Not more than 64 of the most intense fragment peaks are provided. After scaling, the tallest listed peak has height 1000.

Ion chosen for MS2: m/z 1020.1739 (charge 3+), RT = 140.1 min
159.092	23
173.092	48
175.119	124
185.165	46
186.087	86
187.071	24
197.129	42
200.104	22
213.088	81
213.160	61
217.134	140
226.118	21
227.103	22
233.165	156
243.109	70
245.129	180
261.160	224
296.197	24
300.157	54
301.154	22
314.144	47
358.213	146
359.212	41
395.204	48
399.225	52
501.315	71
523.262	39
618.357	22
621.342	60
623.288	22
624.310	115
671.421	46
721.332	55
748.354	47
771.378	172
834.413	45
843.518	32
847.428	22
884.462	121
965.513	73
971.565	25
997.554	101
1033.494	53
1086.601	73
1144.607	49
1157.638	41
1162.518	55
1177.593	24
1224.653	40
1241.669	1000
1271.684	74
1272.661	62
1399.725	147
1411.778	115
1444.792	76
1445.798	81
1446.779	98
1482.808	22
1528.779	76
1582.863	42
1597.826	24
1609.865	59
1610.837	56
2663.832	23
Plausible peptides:
1. LFVGDSEVDAETAQNAGIPFLLFTQGYR	99%
Modifications: none
Formula: C139H208N34O44
Calculated monoisotopic mass: 3057.5084 Da
Explained intensity: 64%
Protein: Phosphoglycolate phosphatase (gph-1, Q5LVB5)
Protein positions: 162-189
Protein's organism: Ruegeria pomeroyi
Peak identities: 175.119 y1, 395.204 y3, 523.262 y4, 624.310 y5, 771.378 y6, 884.462 y7, 997.554 y8, 1144.607 y9, 1241.669 y10, 621.342 y10^2+, 1411.778 y12, 1482.808 y13, 261.160 b2, 748.354 b7, 847.428 b8, 1033.494 b10, 1162.518 b11, 1224.653 y10-NH3, 233.165 a2, 173.092 internal-TA, 186.087 internal-NA, 187.071 internal-DA, 200.104 internal-AQ, 217.134 internal-PF-CO, 243.109 internal-QN, 245.129 internal-PF, 314.144 internal-AQN, 358.213 internal-IPF

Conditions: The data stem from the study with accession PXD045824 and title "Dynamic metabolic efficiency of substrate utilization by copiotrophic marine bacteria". Species listed for the study: Alteromonas macleodii and Ruegeria pomeroyi DSS-3. The sample: strain: DSS-3; material: cells; medium: glucose + acetate. Protease: trypsin. Note that the instrument was Orbitrap Fusion.